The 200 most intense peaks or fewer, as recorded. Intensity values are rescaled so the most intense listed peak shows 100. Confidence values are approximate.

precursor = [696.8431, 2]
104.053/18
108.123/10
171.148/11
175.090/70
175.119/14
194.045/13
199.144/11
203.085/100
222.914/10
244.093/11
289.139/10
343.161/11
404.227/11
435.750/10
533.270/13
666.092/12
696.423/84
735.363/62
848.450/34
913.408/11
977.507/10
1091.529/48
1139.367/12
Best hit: MAVDQLTTETQR - secure
Mods: none
Molecular formula: C56H97N17O22S
Calculated mass: 1391.6715 Da
Precursor mass error: +0.1 ppm
Cleavages seen: 7 of 11
Source protein: RNA polymerase sigma-B factor (sigB, P06574)
Species: Bacillus subtilis
Precursor neutral mass: 1391.672 Da
Order not shown by the fragments: M1-A2, D4-Q5, T10-Q11
Peak assignments: 175.119 y1 +R, 404.227 y3 +TQ, 533.270 y4 +E, 735.363 y6 +TT, 848.450 y7 +L, 1091.529 y9 +DQ, 203.085 b2 +MA, 175.090 a2, 244.093 int(DQ), 343.161 int(VDQ), 104.053 M immonium

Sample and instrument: Material from Bacillus subtilis subsp. subtilis str. 168 was analysed. Sample conditions: strain: 168. enzyme=trypsin. Spectrometer: Q Exactive.